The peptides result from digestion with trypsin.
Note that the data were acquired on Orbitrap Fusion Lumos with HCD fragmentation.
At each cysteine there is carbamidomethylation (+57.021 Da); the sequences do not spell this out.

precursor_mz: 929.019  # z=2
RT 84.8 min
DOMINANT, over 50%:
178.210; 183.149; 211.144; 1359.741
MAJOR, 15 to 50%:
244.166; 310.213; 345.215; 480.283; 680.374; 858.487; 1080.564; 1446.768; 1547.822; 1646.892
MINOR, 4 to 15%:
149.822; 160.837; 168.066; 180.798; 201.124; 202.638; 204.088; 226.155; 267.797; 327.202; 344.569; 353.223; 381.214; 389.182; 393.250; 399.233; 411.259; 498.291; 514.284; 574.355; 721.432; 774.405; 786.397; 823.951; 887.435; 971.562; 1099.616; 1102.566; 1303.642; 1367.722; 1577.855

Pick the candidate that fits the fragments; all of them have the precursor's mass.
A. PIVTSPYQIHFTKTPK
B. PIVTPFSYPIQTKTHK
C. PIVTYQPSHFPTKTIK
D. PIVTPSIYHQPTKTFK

Option A. Matched b and y ions by option: 18 for A, 8 for B, 9 for C and 9 for D.

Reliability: secure
Marked peaks: a_2+ at 183.149, int VT at 201.124, b_2+ at 211.144, y_2-H2O+ at 226.155, y_2+ at 244.166, b_3+ at 310.213, y_3-H2O+ at 327.202, y_3+ at 345.215, int PYQ at 389.182, b_4-H2O+ at 393.250, b_4+ at 411.259, b_5-H2O+ at 480.283, b_5+ at 498.291, y_5+ at 574.355, y_11++ at 680.374, y_6+ at 721.432, y_13++ at 774.405, int PYQIHF at 786.397, y_14++ at 823.951, y_7+ at 858.487, y_8+ at 971.562, y_9+ at 1099.616, y_11+ at 1359.741, b_12-NH3+ at 1367.722, y_12+ at 1446.768, y_13+ at 1547.822, y_14+ at 1646.892